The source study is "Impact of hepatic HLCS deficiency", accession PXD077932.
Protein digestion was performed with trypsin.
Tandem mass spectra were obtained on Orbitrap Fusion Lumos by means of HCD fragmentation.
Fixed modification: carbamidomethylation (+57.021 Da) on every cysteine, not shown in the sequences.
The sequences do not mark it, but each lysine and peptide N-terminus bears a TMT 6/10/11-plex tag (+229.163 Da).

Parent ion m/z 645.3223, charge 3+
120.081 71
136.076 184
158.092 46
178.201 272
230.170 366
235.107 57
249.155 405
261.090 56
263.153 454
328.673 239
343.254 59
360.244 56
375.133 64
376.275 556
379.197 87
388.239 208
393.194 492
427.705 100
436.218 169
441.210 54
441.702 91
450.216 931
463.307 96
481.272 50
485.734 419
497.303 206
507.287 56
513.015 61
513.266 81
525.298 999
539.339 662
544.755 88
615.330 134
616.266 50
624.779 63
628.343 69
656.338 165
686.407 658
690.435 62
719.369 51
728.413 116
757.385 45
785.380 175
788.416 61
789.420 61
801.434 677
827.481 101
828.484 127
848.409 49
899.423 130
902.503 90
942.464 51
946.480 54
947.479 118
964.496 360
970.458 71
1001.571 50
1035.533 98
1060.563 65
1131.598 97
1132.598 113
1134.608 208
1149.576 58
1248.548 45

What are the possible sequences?
GTHMENAYDFYK
Probability correct: 0.99

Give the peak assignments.
Imm-F at 120.081, Imm-Y at 136.076, tag ion at 230.170, internal-AY at 235.107, internal-ME at 261.090, b3++ at 263.153, b4++ at 328.673, a2 at 360.244, internal-MEN at 375.133, y1 at 376.275, b2 at 388.239, b5++ at 393.194, b6-H2O++ at 441.210, b6-NH3++ at 441.702, b6++ at 450.216, b7++ at 485.734, a3 at 497.303, b3-H2O at 507.287, b3 at 525.298, y2 at 539.339, b9-NH3++ at 616.266, b9++ at 624.779, a4 at 628.343, b4 at 656.338, y3 at 686.407, a5 at 757.385, b5 at 785.380, y4 at 801.434, b6 at 899.423, a7 at 942.464, y5-H2O at 946.480, y5-NH3 at 947.479, y5 at 964.496, b7 at 970.458, y6 at 1035.533, y7 at 1149.576, b9 at 1248.548

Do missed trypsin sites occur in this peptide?
There are none.

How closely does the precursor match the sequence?
+0.3 ppm, based on a calculated m/z of 645.3221.